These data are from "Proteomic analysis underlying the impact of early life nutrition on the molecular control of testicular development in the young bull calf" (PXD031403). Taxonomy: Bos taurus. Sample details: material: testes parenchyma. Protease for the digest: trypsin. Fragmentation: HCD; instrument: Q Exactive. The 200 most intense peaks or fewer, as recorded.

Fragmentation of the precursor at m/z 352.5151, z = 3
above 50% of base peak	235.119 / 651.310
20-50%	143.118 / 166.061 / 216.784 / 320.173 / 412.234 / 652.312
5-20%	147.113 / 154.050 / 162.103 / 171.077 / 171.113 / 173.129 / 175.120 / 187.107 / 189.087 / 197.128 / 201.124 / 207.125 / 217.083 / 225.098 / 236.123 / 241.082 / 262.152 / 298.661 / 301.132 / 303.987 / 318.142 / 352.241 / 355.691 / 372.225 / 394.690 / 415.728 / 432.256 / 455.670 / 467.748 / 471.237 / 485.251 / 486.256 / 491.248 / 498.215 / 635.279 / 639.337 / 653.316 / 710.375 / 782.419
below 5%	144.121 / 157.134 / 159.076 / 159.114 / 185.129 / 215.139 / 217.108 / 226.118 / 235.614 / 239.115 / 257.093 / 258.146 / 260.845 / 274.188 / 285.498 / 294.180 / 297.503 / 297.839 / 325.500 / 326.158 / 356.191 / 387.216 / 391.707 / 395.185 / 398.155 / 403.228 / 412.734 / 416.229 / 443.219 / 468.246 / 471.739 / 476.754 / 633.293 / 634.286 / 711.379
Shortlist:
1. AVPHPYESR: good
Modifications: none
Calculated mass: 1054.5196 Da
Precursor error: +3.7 ppm
Matched intensity: 30%
Taxon: Bos taurus
Precursor neutral mass: 1054.523 Da
Order not fixed by the main ion series: A1-V2, P5-E7
Matched peaks:
m/z 143.118: a2
m/z 144.121: a2 isotope
m/z 171.113: b2
m/z 175.120: y1
m/z 262.152: y2
m/z 326.158: y5++
m/z 387.216: b4-H2O
m/z 394.690: y6++
m/z 443.219: y7++
m/z 633.293: y5-H2O
m/z 634.286: y5-NH3
m/z 651.310: y5
m/z 652.312: y5 isotope
m/z 653.316: y5 2nd isotope